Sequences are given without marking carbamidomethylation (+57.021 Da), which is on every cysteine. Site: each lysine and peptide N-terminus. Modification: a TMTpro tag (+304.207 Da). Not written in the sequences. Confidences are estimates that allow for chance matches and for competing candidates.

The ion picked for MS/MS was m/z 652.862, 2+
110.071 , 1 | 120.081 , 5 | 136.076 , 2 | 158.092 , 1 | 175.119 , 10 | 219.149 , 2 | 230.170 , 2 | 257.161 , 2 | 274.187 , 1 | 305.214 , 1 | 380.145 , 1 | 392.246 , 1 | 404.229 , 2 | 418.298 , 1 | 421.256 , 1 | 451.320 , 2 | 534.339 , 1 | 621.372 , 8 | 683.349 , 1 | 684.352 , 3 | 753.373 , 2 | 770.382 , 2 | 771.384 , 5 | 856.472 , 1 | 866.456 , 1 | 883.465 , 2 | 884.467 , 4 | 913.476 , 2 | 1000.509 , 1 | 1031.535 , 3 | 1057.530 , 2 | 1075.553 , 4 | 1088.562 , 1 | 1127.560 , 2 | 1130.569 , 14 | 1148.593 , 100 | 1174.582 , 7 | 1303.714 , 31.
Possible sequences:
* SYESLFVR (confidence 99%)
Mods: only the fixed ones
Chemical formula: C54[13C]7H94N12[15N]2O17
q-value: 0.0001
Protein match: Cartilage-associated protein (Crtap, Q9CYD3)
Residues: 204-211
Stretches of unproven order: Y2-E3
Annotated peaks: 120.081 -> immonium F; 136.076 -> immonium Y; 158.092 -> y_1-NH3; 175.119 -> y_1; 257.161 -> y_2-NH3; 274.187 -> y_2; 305.214 -> intact tag; 380.145 -> int YES; 392.246 -> b_1; 404.229 -> y_3-NH3; 421.256 -> y_3; 534.339 -> y_4; 621.372 -> y_5; 684.352 -> b_3; 753.373 -> b_4-H2O; 771.384 -> b_4; 856.472 -> a_5; 866.456 -> b_5-H2O; 884.467 -> b_5; 913.476 -> y_7; 1031.535 -> b_6

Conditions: The sample material stems from Mus musculus. Experimental condition: material: chondrocytes; extract: total protein (unenriched); fraction: 08. Digestion protease: trypsin. Run on Orbitrap Fusion Lumos.